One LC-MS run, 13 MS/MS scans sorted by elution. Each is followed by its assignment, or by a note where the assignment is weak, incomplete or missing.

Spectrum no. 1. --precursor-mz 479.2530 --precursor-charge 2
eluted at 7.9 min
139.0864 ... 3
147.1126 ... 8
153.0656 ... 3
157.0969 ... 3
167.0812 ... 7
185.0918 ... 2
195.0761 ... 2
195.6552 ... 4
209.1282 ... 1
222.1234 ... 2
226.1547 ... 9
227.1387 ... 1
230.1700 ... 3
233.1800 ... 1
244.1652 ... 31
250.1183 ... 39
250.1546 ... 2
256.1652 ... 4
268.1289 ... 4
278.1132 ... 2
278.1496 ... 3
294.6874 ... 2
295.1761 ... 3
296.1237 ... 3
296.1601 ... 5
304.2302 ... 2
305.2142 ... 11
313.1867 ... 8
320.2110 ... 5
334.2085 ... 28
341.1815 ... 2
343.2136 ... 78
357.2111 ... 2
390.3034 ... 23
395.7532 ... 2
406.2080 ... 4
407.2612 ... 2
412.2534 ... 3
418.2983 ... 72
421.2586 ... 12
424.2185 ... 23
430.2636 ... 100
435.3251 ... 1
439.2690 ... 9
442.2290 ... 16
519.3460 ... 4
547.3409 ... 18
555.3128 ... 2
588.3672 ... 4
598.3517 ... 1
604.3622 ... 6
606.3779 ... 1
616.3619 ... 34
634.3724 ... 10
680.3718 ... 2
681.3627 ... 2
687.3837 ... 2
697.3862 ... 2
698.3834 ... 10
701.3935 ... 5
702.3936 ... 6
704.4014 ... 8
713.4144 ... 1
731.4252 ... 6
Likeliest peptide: no confident match

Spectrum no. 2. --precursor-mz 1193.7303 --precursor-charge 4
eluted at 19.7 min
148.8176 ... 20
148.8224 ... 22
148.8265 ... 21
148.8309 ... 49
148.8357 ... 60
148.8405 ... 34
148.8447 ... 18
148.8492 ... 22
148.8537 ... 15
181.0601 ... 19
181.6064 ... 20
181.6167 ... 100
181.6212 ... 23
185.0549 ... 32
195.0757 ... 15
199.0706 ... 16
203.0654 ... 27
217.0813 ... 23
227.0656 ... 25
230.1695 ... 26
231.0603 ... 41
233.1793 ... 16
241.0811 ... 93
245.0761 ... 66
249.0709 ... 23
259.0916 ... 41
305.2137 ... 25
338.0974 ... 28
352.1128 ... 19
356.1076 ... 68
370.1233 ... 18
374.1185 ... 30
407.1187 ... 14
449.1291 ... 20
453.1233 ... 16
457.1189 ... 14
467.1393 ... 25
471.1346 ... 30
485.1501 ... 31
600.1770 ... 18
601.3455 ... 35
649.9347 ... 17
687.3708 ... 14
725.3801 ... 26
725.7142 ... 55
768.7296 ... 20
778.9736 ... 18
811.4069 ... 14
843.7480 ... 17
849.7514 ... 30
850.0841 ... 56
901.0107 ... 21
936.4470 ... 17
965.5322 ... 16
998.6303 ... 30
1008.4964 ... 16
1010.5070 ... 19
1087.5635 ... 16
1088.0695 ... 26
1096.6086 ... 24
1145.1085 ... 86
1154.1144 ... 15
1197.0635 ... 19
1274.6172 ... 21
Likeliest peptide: no confident match

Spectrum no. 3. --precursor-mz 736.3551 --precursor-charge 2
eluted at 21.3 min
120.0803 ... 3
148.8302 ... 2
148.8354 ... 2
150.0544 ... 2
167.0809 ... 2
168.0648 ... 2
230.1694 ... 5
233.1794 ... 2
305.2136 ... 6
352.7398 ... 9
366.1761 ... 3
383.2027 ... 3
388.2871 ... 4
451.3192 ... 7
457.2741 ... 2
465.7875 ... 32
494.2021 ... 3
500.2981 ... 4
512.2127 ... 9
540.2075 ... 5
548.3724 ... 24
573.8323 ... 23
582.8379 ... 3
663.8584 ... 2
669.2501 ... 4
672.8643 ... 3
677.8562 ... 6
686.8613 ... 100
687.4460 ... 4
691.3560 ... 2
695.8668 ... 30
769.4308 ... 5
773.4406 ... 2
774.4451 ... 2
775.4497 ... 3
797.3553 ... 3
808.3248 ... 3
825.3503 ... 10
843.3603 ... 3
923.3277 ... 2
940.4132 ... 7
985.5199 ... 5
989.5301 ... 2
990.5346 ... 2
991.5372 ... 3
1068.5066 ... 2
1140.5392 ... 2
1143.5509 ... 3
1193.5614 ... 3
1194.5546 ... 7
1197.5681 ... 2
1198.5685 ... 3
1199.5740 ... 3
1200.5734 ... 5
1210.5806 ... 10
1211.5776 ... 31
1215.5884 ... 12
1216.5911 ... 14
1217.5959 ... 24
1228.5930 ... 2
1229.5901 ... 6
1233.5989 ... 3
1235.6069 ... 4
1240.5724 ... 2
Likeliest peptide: unassigned

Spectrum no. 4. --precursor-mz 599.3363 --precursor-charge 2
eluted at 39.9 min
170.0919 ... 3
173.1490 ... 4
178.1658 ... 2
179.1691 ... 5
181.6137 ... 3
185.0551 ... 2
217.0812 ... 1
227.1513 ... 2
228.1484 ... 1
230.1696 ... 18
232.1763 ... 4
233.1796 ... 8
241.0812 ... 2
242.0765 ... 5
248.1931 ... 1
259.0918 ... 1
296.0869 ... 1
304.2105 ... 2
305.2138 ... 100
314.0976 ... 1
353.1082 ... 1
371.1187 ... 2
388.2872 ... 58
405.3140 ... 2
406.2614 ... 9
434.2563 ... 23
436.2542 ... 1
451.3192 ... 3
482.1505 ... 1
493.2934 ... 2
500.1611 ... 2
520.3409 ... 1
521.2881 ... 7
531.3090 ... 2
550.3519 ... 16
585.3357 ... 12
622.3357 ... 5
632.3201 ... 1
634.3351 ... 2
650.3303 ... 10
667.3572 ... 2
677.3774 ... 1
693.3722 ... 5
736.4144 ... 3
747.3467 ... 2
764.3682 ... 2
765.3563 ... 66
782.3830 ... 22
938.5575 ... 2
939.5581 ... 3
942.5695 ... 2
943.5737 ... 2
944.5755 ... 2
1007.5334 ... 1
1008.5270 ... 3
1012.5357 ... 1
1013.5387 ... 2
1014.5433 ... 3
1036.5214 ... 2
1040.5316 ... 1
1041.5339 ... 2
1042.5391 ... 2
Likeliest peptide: unknown

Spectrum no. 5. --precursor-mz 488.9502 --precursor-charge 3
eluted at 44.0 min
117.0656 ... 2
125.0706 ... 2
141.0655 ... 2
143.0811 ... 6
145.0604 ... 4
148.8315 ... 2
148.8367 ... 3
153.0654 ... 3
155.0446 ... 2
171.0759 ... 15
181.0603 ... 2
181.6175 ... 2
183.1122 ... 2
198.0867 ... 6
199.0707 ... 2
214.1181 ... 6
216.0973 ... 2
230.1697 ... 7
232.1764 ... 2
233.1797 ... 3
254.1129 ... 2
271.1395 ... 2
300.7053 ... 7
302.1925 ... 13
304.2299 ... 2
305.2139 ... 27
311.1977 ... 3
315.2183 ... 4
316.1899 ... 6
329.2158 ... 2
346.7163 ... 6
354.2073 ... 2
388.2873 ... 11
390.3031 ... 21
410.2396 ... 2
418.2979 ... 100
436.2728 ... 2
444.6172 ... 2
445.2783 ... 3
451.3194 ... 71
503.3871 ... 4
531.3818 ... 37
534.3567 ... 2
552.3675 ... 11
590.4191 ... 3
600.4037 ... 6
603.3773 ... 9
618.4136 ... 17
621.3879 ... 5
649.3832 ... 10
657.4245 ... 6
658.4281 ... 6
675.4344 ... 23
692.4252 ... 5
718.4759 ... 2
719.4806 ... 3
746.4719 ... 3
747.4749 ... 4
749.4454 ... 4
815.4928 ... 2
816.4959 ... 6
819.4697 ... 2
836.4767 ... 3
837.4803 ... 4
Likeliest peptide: [TMTpro]-LLSGAS[Phospho]TK[TMTpro] (95%)
Labelled peaks:
  117.0656 internal-SG-CO
  145.0604 internal-SG
  198.0867 internal-SGA-H2O
  216.0973 internal-SGA
  305.2139 intact tag
  311.1977 y3-H3PO4 2+
  346.7163 y4-H3PO4 2+
  390.3031 a1
  418.2979 b1
  451.3194 y1
  503.3871 a2
  531.3818 b2
  534.3567 y2-H2O
  552.3675 y2
  590.4191 a3
  600.4037 b3-H2O
  618.4136 b3
  621.3879 y3-H3PO4
  657.4245 b4-H2O
  675.4344 b4
  692.4252 y4-H3PO4
  718.4759 a5
  746.4719 b5
  749.4454 y5-H3PO4
  815.4928 b6-H3PO4
  836.4767 y6-H3PO4

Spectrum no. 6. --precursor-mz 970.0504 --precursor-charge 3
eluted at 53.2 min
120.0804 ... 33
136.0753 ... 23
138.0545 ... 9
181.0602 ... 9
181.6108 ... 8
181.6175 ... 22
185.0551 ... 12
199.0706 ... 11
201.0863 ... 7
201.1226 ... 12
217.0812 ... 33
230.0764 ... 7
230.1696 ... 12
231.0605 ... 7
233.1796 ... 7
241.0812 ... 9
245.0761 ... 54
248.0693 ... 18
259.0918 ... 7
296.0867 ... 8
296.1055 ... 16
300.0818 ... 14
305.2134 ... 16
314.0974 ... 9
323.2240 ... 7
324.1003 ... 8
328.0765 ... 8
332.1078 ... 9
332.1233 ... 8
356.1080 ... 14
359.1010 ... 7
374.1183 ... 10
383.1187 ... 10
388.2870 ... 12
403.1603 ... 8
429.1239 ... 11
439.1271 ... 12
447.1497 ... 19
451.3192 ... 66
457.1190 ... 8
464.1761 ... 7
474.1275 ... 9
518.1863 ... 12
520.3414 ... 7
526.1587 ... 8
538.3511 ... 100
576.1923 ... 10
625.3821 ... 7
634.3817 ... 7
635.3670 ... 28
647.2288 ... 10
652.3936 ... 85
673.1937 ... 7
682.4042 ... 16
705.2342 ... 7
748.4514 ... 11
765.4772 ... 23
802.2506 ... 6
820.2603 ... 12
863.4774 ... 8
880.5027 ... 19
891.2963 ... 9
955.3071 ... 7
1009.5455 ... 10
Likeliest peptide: unassigned

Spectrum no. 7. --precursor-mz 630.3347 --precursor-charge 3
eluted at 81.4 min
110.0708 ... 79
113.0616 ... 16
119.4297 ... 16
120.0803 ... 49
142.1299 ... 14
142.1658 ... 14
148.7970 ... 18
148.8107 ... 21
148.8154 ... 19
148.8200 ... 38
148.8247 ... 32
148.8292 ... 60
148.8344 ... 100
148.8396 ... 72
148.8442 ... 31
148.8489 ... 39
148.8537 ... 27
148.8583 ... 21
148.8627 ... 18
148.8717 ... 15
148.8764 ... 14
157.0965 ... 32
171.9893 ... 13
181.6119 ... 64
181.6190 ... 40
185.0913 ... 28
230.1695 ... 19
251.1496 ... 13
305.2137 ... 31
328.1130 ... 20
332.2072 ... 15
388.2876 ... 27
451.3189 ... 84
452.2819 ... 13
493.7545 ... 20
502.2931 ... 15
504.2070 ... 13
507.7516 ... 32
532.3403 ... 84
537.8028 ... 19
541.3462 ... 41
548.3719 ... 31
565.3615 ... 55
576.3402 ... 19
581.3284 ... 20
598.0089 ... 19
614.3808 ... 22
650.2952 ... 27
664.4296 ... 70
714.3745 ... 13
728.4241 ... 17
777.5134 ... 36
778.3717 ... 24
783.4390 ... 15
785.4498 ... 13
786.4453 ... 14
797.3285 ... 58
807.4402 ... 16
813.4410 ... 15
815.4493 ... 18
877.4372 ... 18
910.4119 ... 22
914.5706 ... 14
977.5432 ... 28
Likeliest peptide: unassigned

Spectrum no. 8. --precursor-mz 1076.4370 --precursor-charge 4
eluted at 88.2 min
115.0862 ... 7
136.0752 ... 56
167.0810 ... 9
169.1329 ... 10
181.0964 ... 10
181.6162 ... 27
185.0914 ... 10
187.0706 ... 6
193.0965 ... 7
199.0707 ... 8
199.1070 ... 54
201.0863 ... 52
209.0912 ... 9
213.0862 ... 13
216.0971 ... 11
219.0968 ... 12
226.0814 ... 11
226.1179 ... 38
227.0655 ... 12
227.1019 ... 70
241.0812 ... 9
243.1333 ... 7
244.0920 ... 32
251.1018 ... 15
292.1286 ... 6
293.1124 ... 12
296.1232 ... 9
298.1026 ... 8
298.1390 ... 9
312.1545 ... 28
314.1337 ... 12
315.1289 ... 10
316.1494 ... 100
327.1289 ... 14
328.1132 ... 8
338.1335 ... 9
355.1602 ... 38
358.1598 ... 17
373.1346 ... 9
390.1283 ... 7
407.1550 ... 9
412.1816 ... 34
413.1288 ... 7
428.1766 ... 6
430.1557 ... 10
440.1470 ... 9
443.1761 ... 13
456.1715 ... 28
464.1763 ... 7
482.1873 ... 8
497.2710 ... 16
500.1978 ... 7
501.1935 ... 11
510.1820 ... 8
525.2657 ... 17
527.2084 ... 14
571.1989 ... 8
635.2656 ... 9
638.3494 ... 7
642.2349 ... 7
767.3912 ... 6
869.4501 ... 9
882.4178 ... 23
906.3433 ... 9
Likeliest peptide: no peptide assigned

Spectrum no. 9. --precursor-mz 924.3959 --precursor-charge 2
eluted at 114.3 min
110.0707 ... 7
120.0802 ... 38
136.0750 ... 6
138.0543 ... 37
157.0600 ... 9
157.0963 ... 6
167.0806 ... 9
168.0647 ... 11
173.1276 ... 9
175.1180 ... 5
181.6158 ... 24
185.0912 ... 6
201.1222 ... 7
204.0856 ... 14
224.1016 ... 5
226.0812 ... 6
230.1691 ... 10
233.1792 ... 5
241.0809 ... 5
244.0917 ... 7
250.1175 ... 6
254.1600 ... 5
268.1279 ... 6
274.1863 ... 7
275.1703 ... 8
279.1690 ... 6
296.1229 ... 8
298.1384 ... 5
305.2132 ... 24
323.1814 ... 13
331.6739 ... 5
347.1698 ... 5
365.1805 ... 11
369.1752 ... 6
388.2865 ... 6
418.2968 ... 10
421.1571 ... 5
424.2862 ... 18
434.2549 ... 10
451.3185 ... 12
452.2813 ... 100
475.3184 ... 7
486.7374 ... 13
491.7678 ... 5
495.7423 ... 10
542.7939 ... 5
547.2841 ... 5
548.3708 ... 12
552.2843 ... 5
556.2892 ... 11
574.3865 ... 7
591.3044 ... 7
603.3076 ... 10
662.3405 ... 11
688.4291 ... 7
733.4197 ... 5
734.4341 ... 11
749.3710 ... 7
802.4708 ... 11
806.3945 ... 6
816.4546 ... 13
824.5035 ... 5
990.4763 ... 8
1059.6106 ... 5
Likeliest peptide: no reliable match

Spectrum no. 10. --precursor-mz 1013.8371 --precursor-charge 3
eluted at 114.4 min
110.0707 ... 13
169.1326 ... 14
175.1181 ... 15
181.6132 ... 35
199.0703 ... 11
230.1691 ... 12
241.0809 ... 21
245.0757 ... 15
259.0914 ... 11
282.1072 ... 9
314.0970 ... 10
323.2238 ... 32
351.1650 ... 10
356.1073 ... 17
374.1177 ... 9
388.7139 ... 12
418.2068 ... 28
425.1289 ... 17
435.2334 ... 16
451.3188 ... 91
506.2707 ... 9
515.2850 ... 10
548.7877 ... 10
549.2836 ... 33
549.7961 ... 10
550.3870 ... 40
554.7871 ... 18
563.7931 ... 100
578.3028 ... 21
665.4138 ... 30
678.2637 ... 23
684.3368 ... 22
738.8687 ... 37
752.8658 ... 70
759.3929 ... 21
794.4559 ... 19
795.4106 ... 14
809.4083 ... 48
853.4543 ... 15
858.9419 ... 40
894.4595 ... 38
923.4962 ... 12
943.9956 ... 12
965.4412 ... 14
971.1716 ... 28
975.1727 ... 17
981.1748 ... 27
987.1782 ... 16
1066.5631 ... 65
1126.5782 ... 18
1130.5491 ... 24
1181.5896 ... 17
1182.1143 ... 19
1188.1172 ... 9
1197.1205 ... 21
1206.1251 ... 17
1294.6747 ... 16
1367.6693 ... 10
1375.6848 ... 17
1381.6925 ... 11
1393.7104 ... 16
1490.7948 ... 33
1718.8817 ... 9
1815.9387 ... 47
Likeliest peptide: none found

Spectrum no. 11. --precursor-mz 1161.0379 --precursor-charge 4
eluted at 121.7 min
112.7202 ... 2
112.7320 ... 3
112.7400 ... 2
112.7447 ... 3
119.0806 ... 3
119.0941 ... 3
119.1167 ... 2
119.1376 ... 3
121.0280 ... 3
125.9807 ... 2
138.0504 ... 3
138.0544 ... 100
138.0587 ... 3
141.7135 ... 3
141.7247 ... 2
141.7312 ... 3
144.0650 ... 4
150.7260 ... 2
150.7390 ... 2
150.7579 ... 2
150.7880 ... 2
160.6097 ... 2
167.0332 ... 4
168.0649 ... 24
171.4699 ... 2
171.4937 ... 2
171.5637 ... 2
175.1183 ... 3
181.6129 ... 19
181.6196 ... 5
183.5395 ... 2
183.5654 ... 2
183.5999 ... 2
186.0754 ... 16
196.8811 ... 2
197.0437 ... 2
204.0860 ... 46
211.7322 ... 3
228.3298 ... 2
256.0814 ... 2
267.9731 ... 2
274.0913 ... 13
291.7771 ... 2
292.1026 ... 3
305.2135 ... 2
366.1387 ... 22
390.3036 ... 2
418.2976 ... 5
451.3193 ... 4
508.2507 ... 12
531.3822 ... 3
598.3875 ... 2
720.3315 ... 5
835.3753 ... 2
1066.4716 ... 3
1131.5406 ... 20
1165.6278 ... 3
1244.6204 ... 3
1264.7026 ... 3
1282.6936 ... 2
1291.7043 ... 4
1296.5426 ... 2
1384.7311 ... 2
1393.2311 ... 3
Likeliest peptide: no peptide assigned

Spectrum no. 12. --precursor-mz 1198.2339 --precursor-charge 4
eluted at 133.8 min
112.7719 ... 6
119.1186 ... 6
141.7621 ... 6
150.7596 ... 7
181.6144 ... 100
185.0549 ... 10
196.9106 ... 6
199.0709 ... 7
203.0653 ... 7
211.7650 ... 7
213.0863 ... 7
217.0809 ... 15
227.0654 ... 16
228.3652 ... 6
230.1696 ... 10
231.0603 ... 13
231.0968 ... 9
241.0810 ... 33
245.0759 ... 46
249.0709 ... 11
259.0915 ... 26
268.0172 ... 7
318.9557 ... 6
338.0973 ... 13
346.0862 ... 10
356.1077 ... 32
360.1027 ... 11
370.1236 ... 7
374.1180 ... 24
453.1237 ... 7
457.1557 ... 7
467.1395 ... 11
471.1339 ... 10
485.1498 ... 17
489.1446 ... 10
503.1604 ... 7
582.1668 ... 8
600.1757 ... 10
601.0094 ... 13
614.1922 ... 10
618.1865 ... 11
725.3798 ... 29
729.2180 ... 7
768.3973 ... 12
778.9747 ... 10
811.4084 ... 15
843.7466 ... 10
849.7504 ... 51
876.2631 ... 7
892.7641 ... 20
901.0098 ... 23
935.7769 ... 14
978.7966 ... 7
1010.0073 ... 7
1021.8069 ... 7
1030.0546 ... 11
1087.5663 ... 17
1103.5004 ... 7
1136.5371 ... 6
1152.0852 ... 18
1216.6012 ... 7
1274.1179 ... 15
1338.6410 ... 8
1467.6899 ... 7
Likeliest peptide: none found

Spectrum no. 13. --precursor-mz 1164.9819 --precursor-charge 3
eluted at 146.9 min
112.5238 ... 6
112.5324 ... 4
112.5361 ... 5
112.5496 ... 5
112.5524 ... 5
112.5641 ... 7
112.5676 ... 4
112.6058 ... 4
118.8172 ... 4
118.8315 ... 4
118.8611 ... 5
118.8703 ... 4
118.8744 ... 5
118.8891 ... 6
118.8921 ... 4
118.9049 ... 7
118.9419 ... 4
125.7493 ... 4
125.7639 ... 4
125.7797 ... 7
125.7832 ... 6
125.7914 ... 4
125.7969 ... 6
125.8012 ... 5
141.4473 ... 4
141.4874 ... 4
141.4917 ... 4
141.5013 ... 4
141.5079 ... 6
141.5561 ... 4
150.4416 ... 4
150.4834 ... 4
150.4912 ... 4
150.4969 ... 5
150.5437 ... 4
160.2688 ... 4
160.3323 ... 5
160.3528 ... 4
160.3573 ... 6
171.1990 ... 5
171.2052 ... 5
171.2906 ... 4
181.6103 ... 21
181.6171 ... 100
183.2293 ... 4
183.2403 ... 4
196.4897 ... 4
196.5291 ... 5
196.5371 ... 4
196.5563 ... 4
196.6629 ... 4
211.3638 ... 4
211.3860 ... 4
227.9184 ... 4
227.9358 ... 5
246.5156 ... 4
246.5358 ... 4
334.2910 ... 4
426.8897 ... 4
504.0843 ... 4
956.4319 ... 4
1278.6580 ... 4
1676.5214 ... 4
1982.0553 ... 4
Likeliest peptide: no peptide assigned

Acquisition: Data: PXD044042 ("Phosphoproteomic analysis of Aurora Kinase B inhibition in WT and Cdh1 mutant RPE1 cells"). The origin of the sample is Homo sapiens. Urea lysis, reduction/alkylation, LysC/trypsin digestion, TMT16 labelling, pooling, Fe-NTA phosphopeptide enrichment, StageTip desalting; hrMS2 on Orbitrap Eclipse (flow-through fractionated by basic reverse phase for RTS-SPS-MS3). The digesting enzyme was trypsin. Instrument: Orbitrap Eclipse, HCD.